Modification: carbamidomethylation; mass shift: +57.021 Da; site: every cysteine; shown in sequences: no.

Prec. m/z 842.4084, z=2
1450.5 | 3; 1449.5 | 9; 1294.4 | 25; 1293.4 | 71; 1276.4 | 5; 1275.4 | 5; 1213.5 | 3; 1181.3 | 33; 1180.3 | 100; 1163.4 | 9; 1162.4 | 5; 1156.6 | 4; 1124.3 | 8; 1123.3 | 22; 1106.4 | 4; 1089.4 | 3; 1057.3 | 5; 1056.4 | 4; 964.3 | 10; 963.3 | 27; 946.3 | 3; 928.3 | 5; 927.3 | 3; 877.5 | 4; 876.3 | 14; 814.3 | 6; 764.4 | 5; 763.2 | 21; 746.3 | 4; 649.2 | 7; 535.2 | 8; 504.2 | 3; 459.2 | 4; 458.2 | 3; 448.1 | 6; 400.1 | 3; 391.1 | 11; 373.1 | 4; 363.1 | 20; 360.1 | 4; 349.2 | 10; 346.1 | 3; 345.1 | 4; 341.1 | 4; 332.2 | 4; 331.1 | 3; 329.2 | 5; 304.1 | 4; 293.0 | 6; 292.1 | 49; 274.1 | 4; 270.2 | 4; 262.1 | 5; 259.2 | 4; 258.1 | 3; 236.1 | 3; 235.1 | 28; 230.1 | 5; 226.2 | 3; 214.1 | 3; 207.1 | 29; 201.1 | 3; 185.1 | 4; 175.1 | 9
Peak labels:
y1: 175.1
y2: 262.1
y3: 349.2
y4: 448.1
y5: 535.2
y6: 649.2
y7: 763.2
y8: 876.3
y9: 963.3
y10: 1123.3
y11: 1180.3
y12: 1293.4
y14: 1449.5
b2: 235.1
b3: 292.1
b4: 391.1
b5: 504.2
y3-H2O: 331.1
y3-NH3: 332.2
y7-NH3: 746.3
y9-NH3: 946.3
y10-NH3: 1106.4
y11-H2O: 1162.4
y11-NH3: 1163.4
y12-H2O: 1275.4
b3-H2O: 274.1
b4-H2O: 373.1
a2: 207.1
a4: 363.1
y7 isotope: 764.4
y8 isotope: 877.5
y9 isotope: 964.3
y10 isotope: 1124.3
y11 isotope: 1181.3
y12-H2O isotope: 1276.4
y12 isotope: 1294.4
y14 isotope: 1450.5
Candidate sequences:
* SFGVLGCSINNSVSSR | 0.99
Molecular formula: C69H114N22O25S
Theoretical neutral mass: 1682.8046 Da
Bond coverage: 14 of 15

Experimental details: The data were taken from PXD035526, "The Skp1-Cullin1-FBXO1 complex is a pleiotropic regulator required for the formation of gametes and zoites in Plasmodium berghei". The analysed material came from Plasmodium berghei anka. Experimental condition: strain: ANKA; extract: anti-HA co-immunoprecipitation. Low-resolution MS/MS; allow 0.5 m/z on fragment masses.